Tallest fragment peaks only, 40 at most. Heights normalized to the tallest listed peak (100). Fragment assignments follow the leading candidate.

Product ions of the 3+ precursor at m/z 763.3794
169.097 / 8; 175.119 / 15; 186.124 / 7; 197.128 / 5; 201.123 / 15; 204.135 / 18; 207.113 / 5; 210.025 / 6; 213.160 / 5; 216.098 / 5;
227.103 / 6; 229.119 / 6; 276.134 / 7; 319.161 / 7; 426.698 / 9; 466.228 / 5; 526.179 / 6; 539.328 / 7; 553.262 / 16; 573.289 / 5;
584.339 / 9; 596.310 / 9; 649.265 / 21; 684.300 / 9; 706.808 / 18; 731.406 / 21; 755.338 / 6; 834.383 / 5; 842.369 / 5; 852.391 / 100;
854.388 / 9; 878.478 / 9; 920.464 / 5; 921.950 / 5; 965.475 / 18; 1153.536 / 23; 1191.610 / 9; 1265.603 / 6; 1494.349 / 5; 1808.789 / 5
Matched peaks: 169.10 (int(PA)); 186.12 (y2-H2O); 204.14 (y2); 213.16 (int(VI)); 276.13 (int(FQ)); 319.16 (y3); 426.70 (y8++); 466.23 (y4); 553.26 (y5); 584.34 (b5); 596.31 (b10++); 649.27 (int(PAMSFD)); 684.30 (y6); 731.41 (b6); 755.34 (y7); 834.38 (y8-H2O); 852.39 (y8); 878.48 (b7); 965.48 (y9); 1153.54 (y11); 1191.61 (b10)
Candidate: KENVIFFQQGMLPAMSFDGK via the M+1 peak
Certainty: 90%
Alternative assignments: nothing close
Formula: C104H159N25O29S2
Calculated mass: 2286.1177 Da
Intensity explained: 70%
Protein: UDP-N-acetylhexosamine pyrophosphorylase (UAP1, Q16222)
Order taken from the database: K1-I5, G19-K20

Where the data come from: Organism of origin: Homo sapiens. Sample conditions: strain: primary adipose-derived stem cells; medium: StemPro E8 serum- and albumin-free medium; time: 24 h preconditioning; method: nanoUPLC C18 reversed phase, Q Exactive Plus, positive mode, label-free. Proteins were cut into peptides with trypsin. Fragmentation | HCD.